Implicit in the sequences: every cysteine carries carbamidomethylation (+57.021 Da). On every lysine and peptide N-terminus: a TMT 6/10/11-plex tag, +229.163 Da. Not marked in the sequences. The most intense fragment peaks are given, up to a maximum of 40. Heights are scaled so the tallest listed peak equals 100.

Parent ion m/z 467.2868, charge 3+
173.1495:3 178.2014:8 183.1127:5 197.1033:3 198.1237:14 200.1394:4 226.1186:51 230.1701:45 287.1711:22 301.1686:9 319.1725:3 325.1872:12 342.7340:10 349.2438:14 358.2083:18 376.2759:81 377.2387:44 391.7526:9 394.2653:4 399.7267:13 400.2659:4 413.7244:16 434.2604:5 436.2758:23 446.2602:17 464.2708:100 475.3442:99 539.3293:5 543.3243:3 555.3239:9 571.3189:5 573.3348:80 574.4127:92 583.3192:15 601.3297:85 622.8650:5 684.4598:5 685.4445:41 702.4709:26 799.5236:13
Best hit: FSHPQVVK 99%
Modified residues: only the fixed ones | Precursor mass error: -0.2 ppm | Bond coverage: 7 of 7 | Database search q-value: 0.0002 | From protein: Glycosylphosphatidylinositol-anchored high density lipoprotein-binding protein 1 (Gpihbp1, Q9D1N2) | Residues: 169-176 | Species: Mus musculus | Precursor neutral mass: 1398.839 Da
Ions assigned: 198.1237 (internal PQ-CO), 226.1186 (internal PQ), 230.1701 (intact tag), 301.1686 (b3(2+)), 325.1872 (internal PQV), 349.2438 (a1), 376.2759 (y1), 377.2387 (b1), 391.7526 (y5-NH3(2+)), 400.2659 (y5(2+)), 413.7244 (b5(2+)), 436.2758 (a2), 446.2602 (b2-H2O), 464.2708 (b2), 475.3442 (y2), 573.3348 (a3), 574.4127 (y3), 583.3192 (b3-H2O), 601.3297 (b3), 684.4598 (y4-H2O), 685.4445 (y4-NH3), 702.4709 (y4), 799.5236 (y5)

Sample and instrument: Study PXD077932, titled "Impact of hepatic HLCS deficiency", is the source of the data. The sample is from Mus musculus. Sample details: run type: fraction series; material: liver; genotype: Hlcs floxed; time: 24 h fasted; tmt mix: eGFP-injected control and iCre-injected Hlcs liver knockout; fraction: 10. Digestion enzyme: trypsin. Tandem mass spectra were obtained on Orbitrap Fusion Lumos by means of HCD fragmentation.